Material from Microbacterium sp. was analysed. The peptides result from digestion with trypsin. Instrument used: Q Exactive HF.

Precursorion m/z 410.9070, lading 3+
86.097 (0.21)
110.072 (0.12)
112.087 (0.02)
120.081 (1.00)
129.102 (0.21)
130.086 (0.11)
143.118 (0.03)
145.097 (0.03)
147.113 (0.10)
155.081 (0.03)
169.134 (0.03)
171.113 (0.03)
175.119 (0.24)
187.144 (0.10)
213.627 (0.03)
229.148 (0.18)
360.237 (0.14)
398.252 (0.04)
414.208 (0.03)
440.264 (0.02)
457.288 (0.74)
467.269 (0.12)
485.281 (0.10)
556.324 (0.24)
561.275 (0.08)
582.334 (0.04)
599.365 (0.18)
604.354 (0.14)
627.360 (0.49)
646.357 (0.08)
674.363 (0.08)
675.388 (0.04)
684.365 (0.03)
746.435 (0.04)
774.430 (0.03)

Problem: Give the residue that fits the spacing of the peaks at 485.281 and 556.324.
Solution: The gap equals 71.043 and corresponds to alanine (A), which has a residue mass of 71.037.

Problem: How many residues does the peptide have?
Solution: A total of 12 residues.

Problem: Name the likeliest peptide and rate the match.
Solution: RAAVSAAFPGKR (confidence 99%)

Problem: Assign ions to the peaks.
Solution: 175.119 y1 | 360.237 y3 | 457.288 y4 | 229.148 y4²⁺ | 604.354 y5 | 675.388 y6 | 746.435 y7 | 398.252 b4 | 485.281 b5 | 556.324 b6 | 627.360 b7 | 774.430 b8 | 440.264 y4-NH3 | 467.269 b5-H2O | 599.365 a7 | 143.118 int(AV-CO) | 155.081 int(PG) | 171.113 int(AV) | 112.087 R-NH3 immonium | 120.081 F immonium